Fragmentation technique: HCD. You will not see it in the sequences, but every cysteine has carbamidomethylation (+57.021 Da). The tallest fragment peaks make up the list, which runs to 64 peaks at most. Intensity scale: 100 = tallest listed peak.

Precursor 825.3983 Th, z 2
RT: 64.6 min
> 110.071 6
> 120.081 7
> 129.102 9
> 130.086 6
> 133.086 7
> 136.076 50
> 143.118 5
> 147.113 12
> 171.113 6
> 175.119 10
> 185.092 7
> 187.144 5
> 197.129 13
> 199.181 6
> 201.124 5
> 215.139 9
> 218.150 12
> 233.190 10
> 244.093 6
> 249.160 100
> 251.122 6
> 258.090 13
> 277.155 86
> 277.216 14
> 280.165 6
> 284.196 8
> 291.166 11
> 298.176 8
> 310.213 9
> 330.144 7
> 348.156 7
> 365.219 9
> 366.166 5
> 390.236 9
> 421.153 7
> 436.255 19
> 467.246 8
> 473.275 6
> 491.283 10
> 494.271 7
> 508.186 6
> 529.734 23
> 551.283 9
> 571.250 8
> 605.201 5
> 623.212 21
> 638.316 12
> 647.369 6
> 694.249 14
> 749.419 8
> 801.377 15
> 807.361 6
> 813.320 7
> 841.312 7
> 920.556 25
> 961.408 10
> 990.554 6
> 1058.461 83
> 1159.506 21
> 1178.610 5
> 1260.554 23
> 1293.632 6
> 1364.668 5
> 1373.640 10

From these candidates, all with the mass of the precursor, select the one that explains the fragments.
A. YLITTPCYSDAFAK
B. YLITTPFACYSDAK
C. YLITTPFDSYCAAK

It's A: YLITTPCYSDAFAK. Matched b and y ions per candidate: 16 for A, 11 for B and 11 for C.

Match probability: 99%
Peak annotations:
120.081: imm F
129.102: y1-H2O
130.086: y1-NH3
136.076: imm Y
147.113: y1
187.144: internal IT-CO
197.129: internal IT-H2O
201.124: y2-NH3
215.139: internal IT
218.150: y2
249.160: a2
258.090: internal PC
277.155: b2
365.219: y3
390.236: b3
421.153: internal PCY
436.255: y4
473.275: b4-H2O
491.283: b4
508.186: internal PCYS
529.734: y9^2+
551.283: y5
571.250: y10-H2O^2+
623.212: internal PCYSD
638.316: y6
694.249: internal PCYSDA
801.377: y7
961.408: y8
1058.461: y9
1159.506: y10
1260.554: y11
1373.640: y12